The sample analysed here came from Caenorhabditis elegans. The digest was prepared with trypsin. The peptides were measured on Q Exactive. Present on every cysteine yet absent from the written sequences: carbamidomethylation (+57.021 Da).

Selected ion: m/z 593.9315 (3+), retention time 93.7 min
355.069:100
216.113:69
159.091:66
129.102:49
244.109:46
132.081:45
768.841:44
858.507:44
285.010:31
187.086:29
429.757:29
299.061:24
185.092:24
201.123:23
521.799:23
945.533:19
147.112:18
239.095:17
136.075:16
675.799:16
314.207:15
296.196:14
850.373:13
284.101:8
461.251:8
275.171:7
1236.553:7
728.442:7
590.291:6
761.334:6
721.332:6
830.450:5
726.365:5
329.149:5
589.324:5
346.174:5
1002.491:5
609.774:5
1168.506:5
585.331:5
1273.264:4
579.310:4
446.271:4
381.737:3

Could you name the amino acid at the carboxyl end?
Lysine, symbol K.

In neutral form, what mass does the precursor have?
1778.773 Da, calculated as (m/z − 1.00728) × 3.

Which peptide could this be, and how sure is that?
GWWNEEKEMEWQK
Assignment confidence: 99%

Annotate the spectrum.
216.113: a2, 159.091: W immonium, 129.102: y1-H2O, 244.109: b2, 768.841: y11++, 147.112: y1, 675.799: y10++, 850.373: y6, 461.251: y3, 275.171: y2, 1236.553: y9, 590.291: y4, 721.332: y5, 609.774: y9-H2O++

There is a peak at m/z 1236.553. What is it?
For m/z 1236.553, the assignment is y9: the last 9 residues (EEKEMEWQK), charge 1+.

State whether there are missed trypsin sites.
Missed sites: 1, after K7.

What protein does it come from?
2-oxoisovalerate dehydrogenase subunit alpha, mitochondrial (bckd-1A, O45924), residues 355 to 367.